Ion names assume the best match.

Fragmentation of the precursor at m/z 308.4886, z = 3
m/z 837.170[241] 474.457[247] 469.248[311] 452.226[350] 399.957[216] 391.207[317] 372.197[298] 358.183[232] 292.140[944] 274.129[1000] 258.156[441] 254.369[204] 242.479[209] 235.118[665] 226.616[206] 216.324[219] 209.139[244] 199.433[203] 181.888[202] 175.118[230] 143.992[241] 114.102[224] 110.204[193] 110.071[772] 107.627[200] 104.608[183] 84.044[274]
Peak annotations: nothing assigned
Assignment: no confident match
Precursor neutral mass: 922.444 Da

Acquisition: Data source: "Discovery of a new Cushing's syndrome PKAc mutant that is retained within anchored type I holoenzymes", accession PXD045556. The study covers Escherichia coli and Homo sapiens. The sample: material: purified recombinant PKA catalytic subunit; genotype: PKAc W196G; method: nano-LC C18, Orbitrap Fusion, HCD DDA.